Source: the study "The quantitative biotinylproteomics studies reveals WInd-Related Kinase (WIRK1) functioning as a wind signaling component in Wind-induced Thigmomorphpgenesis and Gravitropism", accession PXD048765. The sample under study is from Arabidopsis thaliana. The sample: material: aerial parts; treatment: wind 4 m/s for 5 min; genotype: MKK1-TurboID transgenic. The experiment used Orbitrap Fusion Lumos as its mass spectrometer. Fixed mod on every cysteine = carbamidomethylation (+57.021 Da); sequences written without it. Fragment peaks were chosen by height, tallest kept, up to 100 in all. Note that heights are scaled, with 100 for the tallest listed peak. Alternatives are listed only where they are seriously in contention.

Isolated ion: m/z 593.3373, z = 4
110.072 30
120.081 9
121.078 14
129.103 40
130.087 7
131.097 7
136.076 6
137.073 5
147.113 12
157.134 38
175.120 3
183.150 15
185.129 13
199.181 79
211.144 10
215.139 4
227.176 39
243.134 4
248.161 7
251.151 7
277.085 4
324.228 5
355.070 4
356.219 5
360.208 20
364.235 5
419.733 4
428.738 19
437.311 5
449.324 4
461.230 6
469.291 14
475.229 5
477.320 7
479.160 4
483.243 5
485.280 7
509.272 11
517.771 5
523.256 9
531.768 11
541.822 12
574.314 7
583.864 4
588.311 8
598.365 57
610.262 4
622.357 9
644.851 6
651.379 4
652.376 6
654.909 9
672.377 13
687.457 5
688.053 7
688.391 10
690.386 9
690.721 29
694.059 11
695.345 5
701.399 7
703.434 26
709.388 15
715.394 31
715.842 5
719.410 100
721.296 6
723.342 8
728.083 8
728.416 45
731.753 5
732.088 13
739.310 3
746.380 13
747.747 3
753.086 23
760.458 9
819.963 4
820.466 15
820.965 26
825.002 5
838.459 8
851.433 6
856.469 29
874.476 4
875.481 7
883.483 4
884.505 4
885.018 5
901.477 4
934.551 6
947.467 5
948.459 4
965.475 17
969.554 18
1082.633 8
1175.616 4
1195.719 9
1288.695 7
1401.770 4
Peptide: LLEM(+15.99)GYKNPILLLHPLGGFTK, probability 0.99
Chemical formula: C112H180N26O28S
Matched intensity: 68%
Bonds covered: 17 of 20
Labelled peaks:
719.410: y(7)
199.181: a(2)
598.365: y(11)^2+
129.103: y(1)-H2O
227.176: b(2)
715.394: y(19)^3+
110.072: immonium H
856.469: y(8)
703.434: y(13)^2+
753.086: y(20)^3+
360.208: y(7)^2+
428.738: y(8)^2+
969.554: y(9)
965.475: b(8)
183.150: internal PI-CO
469.291: y(13)^3+
672.377: y(18)^3+
541.822: y(10)^2+
147.113: y(1)
531.768: b(9)^2+
509.272: y(5)
211.144: internal PI
760.458: y(14)^2+
622.357: y(6)
1195.719: y(11)
654.909: y(12)^2+
523.256: b(9)-NH3^2+
120.081: immonium F
588.311: b(10)^2+
1082.633: y(10)
838.459: y(8)-H2O
723.342: b(6)
477.320: internal LLLH
251.151: internal LH
701.399: b(12)^2+
130.087: y(1)-NH3
485.280: y(9)^2+
1288.695: b(11)
248.161: y(2)
934.551: y(17)^2+
644.851: b(11)^2+
851.433: b(7)
136.076: immonium Y
324.228: internal PIL
437.311: internal PILL
947.467: b(8)-H2O
483.243: b(8)^2+
356.219: b(3)
687.457: internal PILLLH
364.235: internal LLH
695.345: a(6)
948.459: b(8)-NH3
215.139: internal LE-CO
243.134: internal LE
1175.616: b(10)
901.477: b(8)-CH4SO
277.085: internal EM(+15.99)
419.733: y(8)-H2O^2+